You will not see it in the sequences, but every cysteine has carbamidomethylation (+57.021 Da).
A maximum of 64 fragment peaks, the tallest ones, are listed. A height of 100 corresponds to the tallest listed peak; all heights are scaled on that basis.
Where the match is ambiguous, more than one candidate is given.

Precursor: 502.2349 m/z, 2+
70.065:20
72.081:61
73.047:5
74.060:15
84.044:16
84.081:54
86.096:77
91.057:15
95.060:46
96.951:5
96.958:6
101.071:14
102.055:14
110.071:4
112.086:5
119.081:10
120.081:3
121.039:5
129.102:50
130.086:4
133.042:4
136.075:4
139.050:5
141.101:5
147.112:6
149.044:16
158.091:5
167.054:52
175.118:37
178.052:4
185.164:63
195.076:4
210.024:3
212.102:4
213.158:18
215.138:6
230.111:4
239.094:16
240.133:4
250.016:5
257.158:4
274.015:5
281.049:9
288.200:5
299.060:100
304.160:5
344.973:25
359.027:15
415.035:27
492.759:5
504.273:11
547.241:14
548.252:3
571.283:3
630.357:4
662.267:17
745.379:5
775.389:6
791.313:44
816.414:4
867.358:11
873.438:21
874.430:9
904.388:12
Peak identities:
72.081 immonium V
84.044 immonium E-H2O
86.096 immonium L/I
102.055 immonium E
112.086 immonium R-NH3
158.091 y(1)-NH3
175.118 y(1)
185.164 a(2)
213.158 b(2)
304.160 y(2)
547.241 y(4)
662.267 y(5)
791.313 y(6)
904.388 y(7)
Sequence: VLEDNEER (prob. 0.99)
Chemical formula: C40H66N12O18
Error: -6.5 ppm
Cleavages seen: 6 of 7
Measured neutral mass: 1002.455 Da
Order not shown by the fragments: N5-E6

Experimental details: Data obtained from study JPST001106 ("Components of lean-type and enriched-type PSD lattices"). Experimental condition: organism: Rattus norvegicus. Proteins were cut into peptides with trypsin. Spectra were recorded on Q Exactive using HCD fragmentation.